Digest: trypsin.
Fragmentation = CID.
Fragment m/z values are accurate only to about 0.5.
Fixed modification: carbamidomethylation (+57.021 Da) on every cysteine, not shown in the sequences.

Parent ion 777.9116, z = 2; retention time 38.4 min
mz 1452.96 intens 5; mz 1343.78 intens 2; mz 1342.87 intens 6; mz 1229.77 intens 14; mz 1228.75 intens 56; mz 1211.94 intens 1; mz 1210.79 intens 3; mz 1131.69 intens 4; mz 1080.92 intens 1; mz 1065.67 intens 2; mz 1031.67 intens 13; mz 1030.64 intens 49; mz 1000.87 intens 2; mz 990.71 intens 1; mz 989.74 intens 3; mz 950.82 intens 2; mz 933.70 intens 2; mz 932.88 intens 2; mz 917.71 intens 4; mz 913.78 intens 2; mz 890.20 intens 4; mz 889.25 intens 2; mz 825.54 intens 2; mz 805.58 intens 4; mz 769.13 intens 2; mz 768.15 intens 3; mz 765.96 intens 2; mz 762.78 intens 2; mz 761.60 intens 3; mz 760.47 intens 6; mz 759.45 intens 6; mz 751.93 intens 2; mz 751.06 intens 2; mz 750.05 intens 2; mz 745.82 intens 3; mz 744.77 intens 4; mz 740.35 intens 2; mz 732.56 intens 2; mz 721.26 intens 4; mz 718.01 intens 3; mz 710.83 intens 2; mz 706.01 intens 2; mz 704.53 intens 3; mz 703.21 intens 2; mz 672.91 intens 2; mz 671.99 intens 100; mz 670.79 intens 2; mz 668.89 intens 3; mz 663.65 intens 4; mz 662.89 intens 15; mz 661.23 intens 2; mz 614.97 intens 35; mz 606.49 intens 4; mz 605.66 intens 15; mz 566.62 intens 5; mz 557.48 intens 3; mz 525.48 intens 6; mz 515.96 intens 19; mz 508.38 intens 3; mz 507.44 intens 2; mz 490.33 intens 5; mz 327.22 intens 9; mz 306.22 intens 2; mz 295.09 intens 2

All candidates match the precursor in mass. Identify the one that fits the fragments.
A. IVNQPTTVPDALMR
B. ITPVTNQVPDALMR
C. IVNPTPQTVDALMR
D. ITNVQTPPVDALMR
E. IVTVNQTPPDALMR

C, i.e. IVNPTPQTVDALMR.

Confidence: 99%
Ion assignments: b(3) (327.22), y(4) (490.33), b(5)-17 (508.38), y(9)^2+ (515.96), b(5) (525.48), y(10)^2+ (566.62), y(5) or b(6)-17 (605.66), y(11)^2+ (614.97), y(12)-18^2+ (662.89), y(12)^2+ (671.99), y(6) (704.53), y(7) (805.58), b(9) (950.82), y(9) (1030.64), y(9) isotope (1031.67), b(10) (1065.67), y(10) (1131.69), y(11)-18 (1210.79), y(11)-18 isotope (1211.94), y(11) (1228.75), y(11) isotope (1229.77), y(12) (1342.87), y(12) isotope (1343.78)